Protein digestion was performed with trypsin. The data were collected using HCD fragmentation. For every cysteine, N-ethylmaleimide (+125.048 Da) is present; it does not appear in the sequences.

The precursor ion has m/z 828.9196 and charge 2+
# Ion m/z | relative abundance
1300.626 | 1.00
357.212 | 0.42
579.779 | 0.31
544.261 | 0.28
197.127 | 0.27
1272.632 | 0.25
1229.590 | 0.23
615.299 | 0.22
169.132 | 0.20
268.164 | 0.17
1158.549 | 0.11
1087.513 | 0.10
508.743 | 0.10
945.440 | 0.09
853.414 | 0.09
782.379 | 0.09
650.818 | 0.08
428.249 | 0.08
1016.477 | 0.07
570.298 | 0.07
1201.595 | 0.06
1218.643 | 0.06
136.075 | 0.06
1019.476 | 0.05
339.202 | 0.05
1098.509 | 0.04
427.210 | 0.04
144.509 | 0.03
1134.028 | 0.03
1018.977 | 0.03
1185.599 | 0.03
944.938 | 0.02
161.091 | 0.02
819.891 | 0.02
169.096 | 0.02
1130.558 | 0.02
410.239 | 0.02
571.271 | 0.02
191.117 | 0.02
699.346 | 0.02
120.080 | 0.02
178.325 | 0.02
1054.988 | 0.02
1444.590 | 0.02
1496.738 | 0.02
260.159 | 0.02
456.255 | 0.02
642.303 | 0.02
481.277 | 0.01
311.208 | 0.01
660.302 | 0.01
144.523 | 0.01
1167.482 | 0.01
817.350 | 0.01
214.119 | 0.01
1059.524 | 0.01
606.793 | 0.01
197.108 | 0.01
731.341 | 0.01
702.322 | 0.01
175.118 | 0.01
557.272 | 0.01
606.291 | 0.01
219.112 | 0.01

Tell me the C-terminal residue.
Alanine, A.

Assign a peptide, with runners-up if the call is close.
DRLANPDAYAAAAPVAA - 0.99

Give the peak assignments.
1300.626 -> b13, 357.212 -> y4, 579.779 -> b11^2, 544.261 -> b10^2, 197.127 -> PV internal, 1272.632 -> a13, 1229.590 -> b12, 615.299 -> b12^2, 169.132 -> PV-CO internal, 268.164 -> APV internal, 1158.549 -> b11, 1087.513 -> b10, 508.743 -> b9^2, 853.414 -> b8, 782.379 -> b7, 650.818 -> b13^2, 428.249 -> y5, 1016.477 -> b9, 570.298 -> b5, 1201.595 -> a12, 136.075 -> imm(Y), 339.202 -> y4-H2O, 427.210 -> b8^2, 161.091 -> y2, 169.096 -> AP internal, 1130.558 -> a11, 571.271 -> b11-NH3^2, 699.346 -> b14^2, 1496.738 -> b15, 260.159 -> y3, 456.255 -> b4, 642.303 -> b13-NH3^2, 214.119 -> AAA internal, 1059.524 -> a10, 606.793 -> b12-H2O^2+i, 606.291 -> b12-H2O^2

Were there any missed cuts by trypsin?
Count: 1. Location: after R2.

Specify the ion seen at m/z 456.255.
Ion b4 is the peak at m/z 456.255: the first 4 residues (DRLA), charge 1+.

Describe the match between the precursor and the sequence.
Computed m/z 828.9206, giving -1.3 ppm error.